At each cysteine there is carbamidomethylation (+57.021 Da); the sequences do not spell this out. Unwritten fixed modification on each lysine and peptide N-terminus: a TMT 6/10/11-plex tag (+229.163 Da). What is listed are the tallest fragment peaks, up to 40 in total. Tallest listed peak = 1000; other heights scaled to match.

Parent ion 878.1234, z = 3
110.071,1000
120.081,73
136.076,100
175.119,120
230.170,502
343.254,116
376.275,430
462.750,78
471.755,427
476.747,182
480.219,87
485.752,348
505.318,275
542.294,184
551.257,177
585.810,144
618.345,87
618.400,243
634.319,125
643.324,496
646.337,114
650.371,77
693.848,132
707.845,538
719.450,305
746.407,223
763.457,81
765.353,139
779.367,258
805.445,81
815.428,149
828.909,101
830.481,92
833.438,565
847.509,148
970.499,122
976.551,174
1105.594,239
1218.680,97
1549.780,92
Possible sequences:
  IMGSQSHLSDEIEEQTLEK (99%)
Modified residues: only the fixed ones | Chemical formula: C106[13C]8H188N26[15N]2O40S | Precursor mass error: +0.6 ppm | Bond coverage: 16 of 18 | Protein: V-type proton ATPase subunit G 3 (Atp6v1g3, Q8BMC1) | Protein's organism: Mus musculus | Observed mass: 2631.348 Da | Order taken from the database: M2-S4
Peak assignments: 110.07 imm H, 230.17 intact tag, 343.25 b1, 376.28 y1, 476.75 b7-H2O²⁺, 485.75 b7²⁺, 505.32 y2, 542.29 b8²⁺, 585.81 b9²⁺, 618.35 b4, 618.40 y3, 634.32 b10-H2O²⁺, 643.32 b10²⁺, 707.85 b11²⁺, 719.45 y4, 746.41 b5, 805.45 a6, 815.43 b6-H2O, 828.91 b13²⁺, 830.48 y5-NH3, 833.44 b6, 847.51 y5, 970.50 b7, 976.55 y6, 1105.59 y7, 1218.68 y8, 1549.78 y11

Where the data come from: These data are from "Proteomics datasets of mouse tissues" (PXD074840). organism=Mus musculus. The peptides come from proteins digested with trypsin. Fragmentation: HCD; instrument: Orbitrap Exploris 240.